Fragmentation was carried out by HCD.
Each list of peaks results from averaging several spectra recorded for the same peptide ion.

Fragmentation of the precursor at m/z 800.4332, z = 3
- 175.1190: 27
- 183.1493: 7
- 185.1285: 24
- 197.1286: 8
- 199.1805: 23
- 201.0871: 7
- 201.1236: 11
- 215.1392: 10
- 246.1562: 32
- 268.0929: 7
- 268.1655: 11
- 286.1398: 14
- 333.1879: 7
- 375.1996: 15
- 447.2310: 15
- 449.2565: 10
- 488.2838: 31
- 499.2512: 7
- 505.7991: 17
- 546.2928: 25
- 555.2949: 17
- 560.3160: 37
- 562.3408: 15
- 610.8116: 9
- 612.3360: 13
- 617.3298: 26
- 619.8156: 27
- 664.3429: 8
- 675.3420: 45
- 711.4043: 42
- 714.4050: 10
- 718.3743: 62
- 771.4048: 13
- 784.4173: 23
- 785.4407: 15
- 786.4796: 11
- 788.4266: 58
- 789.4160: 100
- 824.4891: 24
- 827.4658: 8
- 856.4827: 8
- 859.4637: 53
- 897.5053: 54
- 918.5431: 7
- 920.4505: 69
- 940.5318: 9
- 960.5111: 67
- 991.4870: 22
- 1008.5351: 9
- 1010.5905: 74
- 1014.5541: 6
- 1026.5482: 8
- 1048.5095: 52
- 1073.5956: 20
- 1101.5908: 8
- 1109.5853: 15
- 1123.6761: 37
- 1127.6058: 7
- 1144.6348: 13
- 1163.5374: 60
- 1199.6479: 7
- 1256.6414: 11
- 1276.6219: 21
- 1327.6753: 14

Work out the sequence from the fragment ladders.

The precursor ion (m/z 800.4332, charge 3+) has a neutral mass of 2398.278 Da.

Take water plus a proton (19.018) as the start and read the y series from the C-terminus:
y1 175.1190: +156.1012 = R
y2 246.1562: +71.0372 = A
y3 375.1996: +129.0434 = E
y4 488.2838: +113.0842 = L/I
y5 617.3298: +129.0460 = E
y6 718.3743: +101.0445 = T
y7 789.4160: +71.0417 = A
y8 920.4505: +131.0345 = M
y9 991.4870: +71.0365 = A
y10 1048.5095: +57.0225 = G
y11 1163.5374: +115.0279 = D
y12 1276.6219: +113.0845 = L/I
From the last y ion to the whole peptide (MH+): 1122.66 = a gap, left open

b series from the N-terminal end, starting value H+ (1.007):
b2 185.1285: +184.1212 = a gap that could be A + L/I
b(n) 784.4173: +599.2888 = a gap, left open
b(n) 897.5053: +113.0880 = L/I
b(n) 1010.5905: +113.0852 = L/I
b(n) 1123.6761: +113.0856 = L/I

What the steps support is (184.1212 Da)(599.2888 Da)LLLLDGAMATELEAR; they leave the rest open. L = Leu or Ile.

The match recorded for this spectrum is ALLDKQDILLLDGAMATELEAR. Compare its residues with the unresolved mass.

184.1212: AL, 184.121 by calculation
599.2888: LDKQD, 599.291 by calculation
The peptide's calculated mass is 2398.278 Da.

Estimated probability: 0.99
Annotation: y1 = 175.1190, b2 = 185.1285, int. EA = 201.0871, y2 = 246.1562, int. LDG = 286.1398, y3 = 375.1996, b8(2+) = 449.2565, y4 = 488.2838, b9(2+) = 505.7991, b10(2+) = 562.3408, y5 = 617.3298, y6 = 718.3743, y7-18 = 771.4048, b7 = 784.4173, y7 = 789.4160, b8 = 897.5053, y8 = 920.4505, y9 = 991.4870, b9 = 1010.5905, y10 = 1048.5095, b10 = 1123.6761, y11 = 1163.5374, y12 = 1276.6219